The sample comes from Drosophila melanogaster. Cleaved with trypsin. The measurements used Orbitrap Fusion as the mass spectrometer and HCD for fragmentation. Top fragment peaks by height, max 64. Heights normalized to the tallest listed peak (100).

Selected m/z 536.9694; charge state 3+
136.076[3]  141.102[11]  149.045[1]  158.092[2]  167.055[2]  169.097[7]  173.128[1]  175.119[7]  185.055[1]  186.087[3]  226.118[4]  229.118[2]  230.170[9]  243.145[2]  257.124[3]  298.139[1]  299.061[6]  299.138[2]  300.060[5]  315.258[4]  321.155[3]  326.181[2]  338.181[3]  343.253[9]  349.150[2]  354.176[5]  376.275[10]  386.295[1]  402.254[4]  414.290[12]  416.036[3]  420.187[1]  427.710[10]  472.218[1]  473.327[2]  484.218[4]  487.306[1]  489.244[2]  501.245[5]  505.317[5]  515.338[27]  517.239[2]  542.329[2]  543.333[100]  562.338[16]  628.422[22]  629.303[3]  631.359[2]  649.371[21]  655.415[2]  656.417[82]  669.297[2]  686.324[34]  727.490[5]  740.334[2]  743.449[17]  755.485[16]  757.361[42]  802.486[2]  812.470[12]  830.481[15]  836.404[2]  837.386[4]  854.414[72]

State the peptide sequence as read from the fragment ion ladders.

With m/z 536.9694 and charge 3+, the precursor has a neutral mass of 1607.886 Da.

y series (read from the C-terminus; start 19.018, water plus a proton):
y1 175.119: +156.101 = R
y2 338.181: +163.062 = Y
y3 501.245: +163.064 = Y
y4 629.303: +128.058 = Q
y5 686.324: +57.021 = G
y6 757.361: +71.037 = A
y7 854.414: +97.053 = P
Delta mass, final y ion to intact peptide (MH+): 754.48 = unidentified residues

The b series is read from the N-terminus and starts from a proton (1.007):
b1 343.253: +342.246 = L/I with the terminal +229.16
b2 414.290: +71.037 = A
b3 543.333: +129.043 = E
b4 656.417: +113.084 = L/I
b5 755.485: +99.068 = V

The peptide that matches is (+229.16)-LAELVPAGQYYR, with a calculated mass of 1607.887 Da. The ladders do not distinguish L from I.

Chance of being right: 99%
Annotation: 543.333 b3; 656.417 b4; 854.414 y7; 757.361 y6; 686.324 y5; 515.338 a3; 628.422 a4; 755.485 b5; 414.290 b2; 141.102 internal PA-CO; 427.710 y7 2+; 230.170 cleaved tag; 343.253 b1; 169.097 internal PA; 175.119 y1; 354.176 internal PAGQ; 501.245 y3; 727.490 a5; 837.386 y7-NH3; 315.258 a1; 484.218 y3-NH3; 226.118 internal PAG; 321.155 y2-NH3; 186.087 internal GQ; 629.303 y4; 257.124 internal AGQ; 136.076 Imm-Y; 338.181 y2; 517.239 internal PAGQY; 669.297 y5-NH3; 349.150 internal GQY; 740.334 y6-NH3; 158.092 y1-NH3; 386.295 a2; 420.187 internal AGQY